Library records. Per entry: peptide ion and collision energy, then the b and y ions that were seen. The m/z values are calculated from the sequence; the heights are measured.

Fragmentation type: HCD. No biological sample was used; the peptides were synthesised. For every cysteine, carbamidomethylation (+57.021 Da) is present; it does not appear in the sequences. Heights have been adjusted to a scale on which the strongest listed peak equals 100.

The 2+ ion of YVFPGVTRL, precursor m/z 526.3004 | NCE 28
132.102 1 y1
263.139 51 b2
321.700 41 y6^2+
389.251 2 y3
395.235 40 y7^2+
410.207 6 b3
460.753 1 b8^2+
488.319 1 y4
507.260 1 b4
545.341 15 y5
642.393 100 y6
789.462 51 y7
888.530 3 y8

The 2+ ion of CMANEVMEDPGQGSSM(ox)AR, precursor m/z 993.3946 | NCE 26
175.119 4 y1
246.156 2 y2
292.078 10 b2
363.116 14 b3
393.191 2 y3
477.158 9 b4
480.223 3 y4
567.255 5 y5
606.201 23 b5
624.277 16 y6
705.269 24 b6
752.336 2 y7
809.357 2 y8
836.310 8 b7
847.859 5 y16^2+
906.410 100 y9
965.353 9 b8
1021.437 40 y10
1080.380 30 b9
1150.479 26 y11
1281.520 47 y12
1362.512 2 b12
1380.588 15 y13
1509.631 3 y14
1623.674 2 y15

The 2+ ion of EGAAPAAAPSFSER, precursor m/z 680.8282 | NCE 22
175.119 1 y1
187.071 1 b2
258.108 21 b3
304.162 1 y2
329.146 34 b4
391.194 1 y3
397.196 1 y7^2+
426.198 3 b5
468.233 1 y9^2+
497.235 5 b6
516.759 100 y10^2+
538.262 1 y4
552.278 18 y11^2+
568.273 8 b7
587.796 1 y12^2+
616.307 1 y13^2+
625.294 1 y5
639.310 10 b8
722.347 26 y6
736.362 1 b9
793.384 13 y7
823.394 1 b10
864.421 8 y8
935.458 3 y9
970.463 1 b11
1032.511 41 y10
1103.548 1 y11
1174.585 1 y12
1186.537 1 b13

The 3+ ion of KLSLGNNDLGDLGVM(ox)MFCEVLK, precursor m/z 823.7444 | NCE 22
147.113 23 y1
242.186 6 b2
260.197 17 y2
329.218 5 b3
359.265 7 y3
442.302 4 b4
488.308 6 y4
537.245 50 y8^2+
564.288 20 b11^2+
586.779 22 y9^2+
615.290 18 y10^2+
620.830 17 b12^2+
648.339 27 y5
649.341 43 b13^2+
671.832 19 y11^2+
698.875 28 b14^2+
729.346 5 y12^2+
757.856 4 y13^2+
772.393 32 b15^2+
795.407 55 y6
837.913 9 b16^2+
842.437 9 b8
911.447 6 b17^2+
926.447 51 y7
955.521 9 b9
1012.542 7 b10
1055.984 9 b19^2+
1073.483 100 y8
1105.518 13 b20^2+
1127.569 43 b11
1162.060 7 b21^2+
1172.551 10 y9
1229.573 46 y10
1240.653 29 b12
1297.675 28 b13
1396.743 18 b14
1514.705 4 y13

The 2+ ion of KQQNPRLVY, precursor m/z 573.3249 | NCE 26
182.081 17 y1
257.161 11 b2
281.150 4 y2
376.712 3 b6^2+
385.219 7 b3
433.254 9 b7^2+
482.788 100 b8^2+
499.262 8 b4
509.277 24 y8^2+
550.335 3 y4
647.388 42 y5
752.416 3 b6
761.430 34 y6
865.500 4 b7
889.489 98 y7
964.569 5 b8
1017.548 89 y8

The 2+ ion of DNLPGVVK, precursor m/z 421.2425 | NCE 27
147.113 18 y1
230.077 75 b2
246.181 10 y2
250.166 5 y5^2+
343.161 6 b3
402.271 18 y4
499.324 100 y5
612.408 25 y6

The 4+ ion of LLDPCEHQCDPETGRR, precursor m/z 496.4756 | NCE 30
130.085 1 y3^3+
175.119 4 y1
227.175 10 b2
245.148 6 y4^2+
342.202 4 b3
358.196 100 y6^2+
415.709 1 y7^2+
419.191 1 y10^3+
462.206 1 y11^3+
489.289 2 y4
495.725 3 y8^2+
515.549 7 y12^3+
547.900 82 y13^3+
559.754 6 y9^2+
586.242 26 y14^3+
623.937 2 y15^3+
628.283 10 y10^2+
692.805 11 y11^2+
715.385 7 y6
772.820 9 y12^2+
821.346 11 y13^2+
830.411 1 y7
878.860 1 y14^2+

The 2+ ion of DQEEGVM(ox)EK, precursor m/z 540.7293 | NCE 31
147.113 9 y1
244.093 70 b2
276.155 9 y2
373.135 13 b3
423.191 40 y3
483.216 3 y8^2+
502.178 3 b4
522.259 13 y4
579.281 79 y5
708.323 62 y6
837.366 100 y7
965.424 2 y8

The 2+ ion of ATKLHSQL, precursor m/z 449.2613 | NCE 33
132.102 75 y1
173.092 49 b2
260.160 20 y2
276.169 20 b5^2+
301.187 9 b3
319.685 21 b6^2+
347.193 19 y3
363.219 16 y6^2+
383.714 31 b7^2+
413.743 55 y7^2+
414.271 22 b4
484.251 67 y4
551.330 48 b5
597.336 48 y5
638.362 27 b6
725.430 100 y6
766.421 9 b7
826.478 21 y7

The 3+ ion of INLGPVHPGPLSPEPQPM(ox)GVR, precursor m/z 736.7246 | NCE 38
175.119 33 y1
228.134 100 b2
274.187 9 y2
288.152 8 y5^2+
331.209 7 y3
341.218 6 b3
400.708 22 y7^2+
478.244 4 y4
575.297 59 y5
731.420 14 b7
739.377 8 y14^2+
800.408 56 y7
885.494 4 b9
929.451 8 y8
934.478 5 y18^2+
1026.504 21 y9
1113.536 7 y10
1182.663 6 b12
1477.747 16 y14